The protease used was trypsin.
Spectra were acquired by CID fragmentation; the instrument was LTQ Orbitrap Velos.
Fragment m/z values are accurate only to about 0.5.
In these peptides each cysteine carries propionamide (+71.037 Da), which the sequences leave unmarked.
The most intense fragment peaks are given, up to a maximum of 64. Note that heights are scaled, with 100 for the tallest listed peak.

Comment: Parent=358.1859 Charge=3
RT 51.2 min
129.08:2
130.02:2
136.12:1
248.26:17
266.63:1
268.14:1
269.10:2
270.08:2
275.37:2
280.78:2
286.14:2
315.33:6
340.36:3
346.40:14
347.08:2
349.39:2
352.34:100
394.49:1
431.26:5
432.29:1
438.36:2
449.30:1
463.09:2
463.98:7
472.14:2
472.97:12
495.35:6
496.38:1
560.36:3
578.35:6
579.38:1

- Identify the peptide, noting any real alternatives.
  ERYEGYKK - very high

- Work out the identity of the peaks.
  248.26 = y4++ | 280.78 = b4-H2O++ | 286.14 = b2 | 315.33 = y7+++ | 352.34 = p-H2O+++ | 431.26 = b3-H2O | 432.29 = b3-H2O M+1 | 438.36 = y3 | 495.35 = y4 | 496.38 = y4 M+1 | 560.36 = b4-H2O | 578.35 = b4 | 579.38 = b4 M+1

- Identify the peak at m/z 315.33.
  The ion observed at m/z 315.33 is y7+++. It represents the last 7 residues (RYEGYKK), charge 3+.

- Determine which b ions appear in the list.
  b2 and b4.